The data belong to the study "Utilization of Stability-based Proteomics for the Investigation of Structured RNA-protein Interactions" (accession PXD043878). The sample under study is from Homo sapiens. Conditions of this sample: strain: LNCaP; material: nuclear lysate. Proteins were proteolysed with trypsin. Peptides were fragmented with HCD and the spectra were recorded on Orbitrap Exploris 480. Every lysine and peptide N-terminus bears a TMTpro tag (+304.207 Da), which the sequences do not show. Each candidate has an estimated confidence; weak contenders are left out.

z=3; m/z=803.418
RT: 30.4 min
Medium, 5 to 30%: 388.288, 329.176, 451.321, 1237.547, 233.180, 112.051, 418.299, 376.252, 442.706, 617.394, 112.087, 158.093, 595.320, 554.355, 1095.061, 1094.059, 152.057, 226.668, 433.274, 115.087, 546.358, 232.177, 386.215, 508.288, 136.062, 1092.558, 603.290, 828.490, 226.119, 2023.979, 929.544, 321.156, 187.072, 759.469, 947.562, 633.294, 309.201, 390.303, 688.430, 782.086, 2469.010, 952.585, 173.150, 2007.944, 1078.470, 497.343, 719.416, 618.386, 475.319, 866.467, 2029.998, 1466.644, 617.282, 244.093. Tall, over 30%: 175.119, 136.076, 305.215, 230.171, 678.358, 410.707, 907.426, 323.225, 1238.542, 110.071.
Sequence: AKALDQSDNDM[Oxidation]SAVYR 90%
PTMs: oxidation on M11
Formula: C89[13C]14H168N24[15N]4O35S
Calculated monoisotopic mass: 2407.2299 Da
Share of listed intensity explained: 40%
Residues the ladder does not order: K2-D5, S7-D8, N9-M11, A13-Y15
Fragment assignments:
y(1)+	175.12
y(4)+	508.29
y(5)+	595.32
b(1)+	376.25
b(5)++	554.36
b(6)++	618.39
b(8)++	719.42
y(1)-NH3+	158.09
y(2)-NH3+	321.16
y(6)-CH4SO+	678.36
y(8)-CH4SO+	907.43
y(11)-CH4SO+	1237.55
precursor-CH4SO+++	782.09
imm R-NH3	112.09
imm Y	136.08
tag ion	305.22
y(11)-CH4SO+ M+1	1238.54